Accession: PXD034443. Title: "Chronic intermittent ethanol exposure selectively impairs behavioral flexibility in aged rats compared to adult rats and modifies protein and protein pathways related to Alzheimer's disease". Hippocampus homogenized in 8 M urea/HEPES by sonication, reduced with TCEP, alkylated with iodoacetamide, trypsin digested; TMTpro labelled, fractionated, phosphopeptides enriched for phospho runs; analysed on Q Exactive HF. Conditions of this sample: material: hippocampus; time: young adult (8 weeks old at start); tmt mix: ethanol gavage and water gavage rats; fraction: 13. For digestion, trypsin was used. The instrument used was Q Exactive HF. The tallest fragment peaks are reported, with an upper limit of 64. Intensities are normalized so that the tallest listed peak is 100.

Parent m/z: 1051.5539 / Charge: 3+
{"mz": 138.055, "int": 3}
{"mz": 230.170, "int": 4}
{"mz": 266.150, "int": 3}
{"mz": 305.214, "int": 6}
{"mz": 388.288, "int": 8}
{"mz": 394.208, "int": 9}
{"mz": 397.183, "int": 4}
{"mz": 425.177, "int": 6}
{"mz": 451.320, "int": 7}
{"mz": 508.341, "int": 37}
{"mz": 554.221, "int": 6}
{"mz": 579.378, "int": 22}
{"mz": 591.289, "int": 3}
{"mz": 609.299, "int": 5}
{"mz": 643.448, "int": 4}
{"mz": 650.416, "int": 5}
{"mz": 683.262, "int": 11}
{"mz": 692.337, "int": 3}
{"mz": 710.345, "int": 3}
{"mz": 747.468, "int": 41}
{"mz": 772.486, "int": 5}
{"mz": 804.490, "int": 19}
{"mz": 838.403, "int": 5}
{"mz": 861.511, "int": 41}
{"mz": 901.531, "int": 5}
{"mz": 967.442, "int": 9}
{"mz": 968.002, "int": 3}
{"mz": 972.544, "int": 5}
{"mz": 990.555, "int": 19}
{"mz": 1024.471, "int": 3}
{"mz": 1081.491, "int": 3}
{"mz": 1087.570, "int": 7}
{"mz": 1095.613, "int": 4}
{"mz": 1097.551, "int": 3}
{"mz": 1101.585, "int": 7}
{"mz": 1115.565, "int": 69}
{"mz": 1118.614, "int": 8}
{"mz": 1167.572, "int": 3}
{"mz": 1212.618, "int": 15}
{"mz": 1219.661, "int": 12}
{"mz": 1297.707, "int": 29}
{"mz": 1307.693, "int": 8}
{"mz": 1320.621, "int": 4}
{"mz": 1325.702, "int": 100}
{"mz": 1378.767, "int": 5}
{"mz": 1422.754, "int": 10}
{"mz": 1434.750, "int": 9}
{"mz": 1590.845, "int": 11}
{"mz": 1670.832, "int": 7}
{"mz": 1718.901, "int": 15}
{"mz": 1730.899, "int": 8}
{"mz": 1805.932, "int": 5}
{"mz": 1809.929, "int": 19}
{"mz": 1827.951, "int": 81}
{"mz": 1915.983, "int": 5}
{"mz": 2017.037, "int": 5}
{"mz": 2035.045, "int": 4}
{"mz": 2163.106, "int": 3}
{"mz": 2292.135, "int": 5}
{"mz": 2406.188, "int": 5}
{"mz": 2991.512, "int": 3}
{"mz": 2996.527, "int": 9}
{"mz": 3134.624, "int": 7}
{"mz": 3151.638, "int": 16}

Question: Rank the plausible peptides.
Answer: TEGHEEK(tmtpro)PLPPAQSQTQEGGPAAGK(tmtpro) (prob. 99%)

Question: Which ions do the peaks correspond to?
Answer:
266.150  PPA internal
305.214  whole tag
394.208  PPAQ internal
397.183  a4
425.177  b4
451.320  y1
508.341  y2
554.221  b5
579.378  y3
609.299  PPAQSQ internal
643.448  K(tmtpro)PL internal
650.416  y4
683.262  b6
747.468  y5
772.486  EK(tmtpro)PL internal
804.490  y6
861.511  y7
972.544  y8-H2O
990.555  y8
1087.570  a7
1097.551  b7-H2O
1101.585  y9-NH3
1115.565  b7
1118.614  y9
1212.618  b8
1219.661  y10
1297.707  a9
1307.693  b9-H2O
1325.702  b9
1422.754  b10
1434.750  y12
1590.845  b12
1718.901  b13
1730.899  y15
1805.932  b14
1809.929  y16-H2O
1827.951  y16
1915.983  b15-H2O
2017.037  b16-H2O
2035.045  b16
2163.106  b17
2292.135  b18
2406.188  b20

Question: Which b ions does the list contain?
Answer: b4, b5, b6, b7, b8, b9, b10, b12, b13, b14, b16, b17, b18 and b20.

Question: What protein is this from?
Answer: Microtubule-associated protein 6 (Map6, Q63560), residues 248 to 272.

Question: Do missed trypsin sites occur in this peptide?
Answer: Count: 0.